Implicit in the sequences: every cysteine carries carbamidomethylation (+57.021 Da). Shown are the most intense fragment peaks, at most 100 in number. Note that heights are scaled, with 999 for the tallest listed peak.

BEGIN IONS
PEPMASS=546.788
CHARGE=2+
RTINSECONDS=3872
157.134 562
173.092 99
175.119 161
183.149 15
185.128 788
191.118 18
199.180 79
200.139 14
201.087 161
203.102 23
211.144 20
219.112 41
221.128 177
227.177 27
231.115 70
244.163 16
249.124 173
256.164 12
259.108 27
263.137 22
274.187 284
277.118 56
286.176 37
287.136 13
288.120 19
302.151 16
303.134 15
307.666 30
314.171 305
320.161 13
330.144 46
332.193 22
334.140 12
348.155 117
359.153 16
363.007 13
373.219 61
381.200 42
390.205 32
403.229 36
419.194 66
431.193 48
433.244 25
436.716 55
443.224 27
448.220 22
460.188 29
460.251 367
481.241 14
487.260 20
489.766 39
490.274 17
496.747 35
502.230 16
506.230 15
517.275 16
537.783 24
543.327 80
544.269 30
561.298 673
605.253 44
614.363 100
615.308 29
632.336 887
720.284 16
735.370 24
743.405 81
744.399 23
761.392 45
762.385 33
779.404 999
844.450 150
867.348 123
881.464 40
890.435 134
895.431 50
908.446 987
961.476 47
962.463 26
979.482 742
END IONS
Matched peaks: y1+ 175.12 | y2+ 274.19 | y3+ 403.23 | y4+ 460.25 | y5+ 561.30 | y6+ 632.34 | y7+ 779.40 | y7++ 390.21 | y8+ 908.45 | y9+ 979.48 | b2+ 185.13 | b3+ 314.17 | y5-NH3+ 544.27 | y6-H2O++ 307.67 | y7-H2O+ 761.39 | y7-H2O++ 381.20 | y8-H2O+ 890.44 | y9-H2O+ 961.48 | y9-NH3+ 962.46 | y9-H2O++ 481.24 | b4-H2O+ 443.22 | b6-H2O+ 615.31 | a2+ 157.13 | a3+ 286.18 | precursor-H2O++ 537.78 | AT internal 173.09 | FA-CO internal 191.12 | AE internal 201.09 | FA internal 219.11 | EF-CO internal 249.12 | EF-H2O internal 259.11 | EF internal 277.12 | TGE internal 288.12 | FAT-H2O internal 302.15 | FAT internal 320.16 | AEF-H2O internal 330.14 | AEF internal 348.16 | ATGE internal 359.15 | AEFA internal 419.19
Best candidate: IAEFATGEVR 0.99
Chemical formula: C48H77N13O16
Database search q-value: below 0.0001
Order taken from the database: none

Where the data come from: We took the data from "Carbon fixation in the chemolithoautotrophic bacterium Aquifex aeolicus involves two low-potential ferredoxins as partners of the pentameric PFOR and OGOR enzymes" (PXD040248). Taxonomy: Aquifex aeolicus. Experimental condition: strain: VF5; material: cells; medium: SME mineral medium with thiosulfate under H2/CO2; time: late exponential phase; extract: total protein extract (5% SDS), S-Trap digestion. Digest: trypsin. Instrument = Q Exactive; fragmentation = HCD.